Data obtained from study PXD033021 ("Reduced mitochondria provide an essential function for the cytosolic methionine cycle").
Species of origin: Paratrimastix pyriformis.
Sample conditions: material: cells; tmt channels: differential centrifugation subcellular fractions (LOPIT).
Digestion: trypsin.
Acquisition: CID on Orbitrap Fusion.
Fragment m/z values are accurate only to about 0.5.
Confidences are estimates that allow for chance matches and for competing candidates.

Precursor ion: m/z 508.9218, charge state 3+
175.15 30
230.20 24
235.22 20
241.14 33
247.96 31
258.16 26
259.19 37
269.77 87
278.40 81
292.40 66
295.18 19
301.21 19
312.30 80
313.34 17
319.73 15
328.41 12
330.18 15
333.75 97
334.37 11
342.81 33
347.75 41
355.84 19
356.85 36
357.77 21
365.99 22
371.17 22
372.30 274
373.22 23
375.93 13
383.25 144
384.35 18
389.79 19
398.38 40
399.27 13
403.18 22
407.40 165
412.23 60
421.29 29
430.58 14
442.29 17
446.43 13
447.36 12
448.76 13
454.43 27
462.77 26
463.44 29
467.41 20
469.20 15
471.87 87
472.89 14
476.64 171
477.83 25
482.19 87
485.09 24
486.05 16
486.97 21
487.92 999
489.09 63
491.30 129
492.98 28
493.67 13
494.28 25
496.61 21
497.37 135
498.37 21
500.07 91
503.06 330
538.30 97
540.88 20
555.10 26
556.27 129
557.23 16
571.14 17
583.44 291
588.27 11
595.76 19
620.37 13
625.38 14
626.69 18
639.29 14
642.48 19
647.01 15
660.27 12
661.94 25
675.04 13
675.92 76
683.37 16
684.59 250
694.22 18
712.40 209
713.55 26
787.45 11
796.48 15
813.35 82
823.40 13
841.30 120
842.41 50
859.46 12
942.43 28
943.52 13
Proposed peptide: [TMT6plex]-AAPSQEEAEAHR (highly likely, 90%)
Theoretical neutral mass: 1523.7531 Da | Mass error: -6.3 ppm | Intensity explained: 44% | Organism: Paratrimastix pyriformis | Measured neutral mass: 1523.744 Da | Order taken from the database: A1-A2, P3-S4, A8-E9
Labelled peaks: 175.15 is y1+ | 312.30 is y2+ | 383.25 is y3+ | 583.44 is y5+ | 712.40 is y6+ | 356.85 is y6++ | 841.30 is y7+ | 421.29 is y7++ | 372.30 is b2+ | 556.27 is b4+ | 684.59 is b5+ | 813.35 is b6+ | 407.40 is b6++ | 942.43 is b7+ | 471.87 is b7++ | 675.92 is b11++ | 494.28 is y4-H2O+ | 538.30 is b4-H2O+ | 503.06 is prec-H2O+++ | 373.22 is b2+ isotope | 384.35 is y3+ isotope | 557.23 is b4+ isotope | 713.55 is y6+ isotope | 842.41 is y7+ isotope | 943.52 is b7+ isotope